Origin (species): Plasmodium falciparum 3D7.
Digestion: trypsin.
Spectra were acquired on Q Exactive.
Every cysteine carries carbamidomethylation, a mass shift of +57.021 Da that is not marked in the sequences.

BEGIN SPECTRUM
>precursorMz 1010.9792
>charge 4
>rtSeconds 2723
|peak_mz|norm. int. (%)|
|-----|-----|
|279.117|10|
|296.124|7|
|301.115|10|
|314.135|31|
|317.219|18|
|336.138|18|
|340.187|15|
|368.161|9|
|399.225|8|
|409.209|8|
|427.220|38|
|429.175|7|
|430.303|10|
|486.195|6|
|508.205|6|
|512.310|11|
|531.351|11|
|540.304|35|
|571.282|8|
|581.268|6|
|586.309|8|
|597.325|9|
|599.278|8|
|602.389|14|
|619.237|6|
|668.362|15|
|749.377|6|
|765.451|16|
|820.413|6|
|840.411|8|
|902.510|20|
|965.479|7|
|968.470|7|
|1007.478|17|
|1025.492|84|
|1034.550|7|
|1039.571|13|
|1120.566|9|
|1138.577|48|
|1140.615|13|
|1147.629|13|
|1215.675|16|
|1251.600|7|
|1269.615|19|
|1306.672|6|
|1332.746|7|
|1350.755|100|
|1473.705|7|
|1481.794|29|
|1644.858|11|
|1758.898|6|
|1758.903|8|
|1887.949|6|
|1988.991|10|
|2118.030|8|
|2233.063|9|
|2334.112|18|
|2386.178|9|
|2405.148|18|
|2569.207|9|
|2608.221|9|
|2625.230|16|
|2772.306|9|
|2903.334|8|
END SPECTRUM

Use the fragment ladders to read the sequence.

At charge 4+, a precursor m/z of 1010.9792 gives a neutral mass of 4039.888 Da.

In the y series, reading runs from the C-terminus and begins at water plus a proton (19.018):
y ion 317.219: +298.201 = an unassigned stretch
y ion 430.303: +113.084 = L/I
y ion 531.351: +101.048 = T
y ion 602.389: +71.038 = A
y ion 765.451: +163.062 = Y
y ion 902.510: +137.059 = H
y ion 1039.571: +137.061 = H
y ion 1140.615: +101.044 = T
y ion 1350.755: +210.140 = a gap consistent with L/I + P
y ion 1481.794: +131.039 = M
y ion 1644.858: +163.064 = Y
y ion 1758.898: +114.040 = N
y ion 1887.949: +129.051 = E
y ion 1988.991: +101.042 = T
y ion 2118.030: +129.039 = E
y ion 2233.063: +115.033 = D
y ion 2334.112: +101.049 = T
y ion 2405.148: +71.036 = A
y ion 2625.230: +220.082 = a gap consistent with G + Y
y ion 2772.306: +147.076 = F
y ion 2903.334: +131.028 = M
Between the last y ion and the whole peptide (MH+): 1137.56 = an unassigned stretch

We read the b series from the N-terminus, starting from a proton (1.007):
b ion 314.135: +313.128 = an unassigned stretch
b ion 427.220: +113.085 = L/I
b ion 540.304: +113.084 = L/I
b ion 597.325: +57.021 = G
b ion 668.362: +71.037 = A
b ion 840.411: +172.049 = a gap consistent with D + G
b ion 968.470: +128.059 = Q
b ion 1025.492: +57.022 = G
b ion 1138.577: +113.085 = L/I
b ion 1269.615: +131.038 = M
b ion 1473.705: +204.090 = a gap consistent with F + G

Joining the ladders at b 1473.705 and y 2625.230: 57.03 = G
Joining the ladders at b 1473.705 and y 2405.148: 163.05 = Y

What the steps support is <gap 313.128>LLGA<gap 172.049>QGLMFGYATDETENYM<gap 210.140>THHYATL<gap 298.201>; they leave the rest open. Any L could be I.

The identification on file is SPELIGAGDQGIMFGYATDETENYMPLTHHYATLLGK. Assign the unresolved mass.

- SPE: calculated 313.127, observed 313.128
- GD: calculated 172.048, observed 172.049
- PL: calculated 210.137, observed 210.140
- LGK: calculated 298.200, observed 298.201
Its calculated mass is 4039.897 Da, and the precursor gives 4039.888.

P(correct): 99%
Peak labels: internal MF = 279.117 | b_3-18 = 296.124 | internal GDQ = 301.115 | b_3 = 314.135 | y_3 = 317.219 | internal MFG = 336.138 | internal PEL = 340.187 | internal FGY = 368.161 | a_4 = 399.225 | b_4-18 = 409.209 | b_4 = 427.220 | y_4 = 430.303 | internal TENY = 508.205 | a_5 = 512.310 | y_5 = 531.351 | b_5 = 540.304 | internal PLTHH = 586.309 | b_6 = 597.325 | y_6 = 602.389 | b_7 = 668.362 | internal PLTHHY = 749.377 | y_7 = 765.451 | b_9 = 840.411 | y_8 = 902.510 | b_10 = 968.470 | b_11-18 = 1007.478 | b_11 = 1025.492 | y_9 = 1039.571 | b_12-18 = 1120.566 | b_12 = 1138.577 | y_10 = 1140.615 | b_13-18 = 1251.600 | b_13 = 1269.615 | y_12-18 = 1332.746 | y_12 = 1350.755 | b_15 = 1473.705 | y_13 = 1481.794 | y_14 = 1644.858 | y_15 = 1758.898 | y_16 = 1887.949 | y_17 = 1988.991 | y_18 = 2118.030 | y_19 = 2233.063 | y_20 = 2334.112 | y_21 = 2405.148 | y_23-17 = 2608.221 | y_23 = 2625.230 | y_24 = 2772.306 | y_25 = 2903.334